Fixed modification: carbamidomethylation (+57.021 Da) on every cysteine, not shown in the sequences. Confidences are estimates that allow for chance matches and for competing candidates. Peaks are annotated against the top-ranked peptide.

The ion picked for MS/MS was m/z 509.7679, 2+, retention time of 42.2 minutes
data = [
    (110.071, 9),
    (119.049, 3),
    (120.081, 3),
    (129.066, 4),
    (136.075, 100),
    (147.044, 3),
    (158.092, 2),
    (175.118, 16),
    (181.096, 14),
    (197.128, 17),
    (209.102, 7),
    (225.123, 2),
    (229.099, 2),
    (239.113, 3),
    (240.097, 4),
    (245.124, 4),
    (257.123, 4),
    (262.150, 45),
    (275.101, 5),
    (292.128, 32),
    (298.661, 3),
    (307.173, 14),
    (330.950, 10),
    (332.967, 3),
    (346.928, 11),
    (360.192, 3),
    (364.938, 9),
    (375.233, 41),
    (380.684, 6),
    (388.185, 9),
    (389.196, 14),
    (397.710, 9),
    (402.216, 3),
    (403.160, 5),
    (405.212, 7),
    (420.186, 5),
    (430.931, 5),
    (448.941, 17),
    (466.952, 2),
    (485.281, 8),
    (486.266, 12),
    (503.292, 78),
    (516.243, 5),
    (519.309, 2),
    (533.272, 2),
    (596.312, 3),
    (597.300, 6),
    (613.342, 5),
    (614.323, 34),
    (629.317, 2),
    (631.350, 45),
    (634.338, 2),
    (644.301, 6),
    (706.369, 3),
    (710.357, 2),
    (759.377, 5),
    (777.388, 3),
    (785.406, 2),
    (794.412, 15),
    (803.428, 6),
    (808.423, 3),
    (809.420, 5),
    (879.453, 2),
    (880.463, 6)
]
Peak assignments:
m/z 175.118: y1
m/z 262.150: y2
m/z 375.233: y3
m/z 503.292: y4
m/z 631.350: y5
m/z 794.412: y6
m/z 397.710: y6^2
m/z 225.123: b2
m/z 388.185: b3
m/z 516.243: b4
m/z 644.301: b5
m/z 158.092: y1-NH3
m/z 245.124: y2-NH3
m/z 485.281: y4-H2O
m/z 486.266: y4-NH3
m/z 613.342: y5-H2O
m/z 614.323: y5-NH3
m/z 307.173: y5-H2O^2
m/z 777.388: y6-NH3
m/z 389.196: y6-NH3^2
m/z 197.128: a2
m/z 360.192: a3
m/z 257.123: QQ internal
m/z 292.128: YQ internal
m/z 405.212: IYQ internal
m/z 420.186: YQQ internal
m/z 533.272: IYQQ internal
m/z 136.075: immonium Y
Peptide candidates:
1) [Gln->pyro-Glu]-QIYQQLSR (prob. 0.99)
PTMs: cyclisation to pyroglutamate on the N-terminus
Monoisotopic mass: 1017.5243 Da
Mass error: -3.0 ppm
Intensity explained: 75%
Bonds covered: 6 of 7
Measured neutral mass: 1017.521 Da

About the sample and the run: Organism(s): Homo sapiens. The proteins had been digested by trypsin. The data were collected using HCD fragmentation.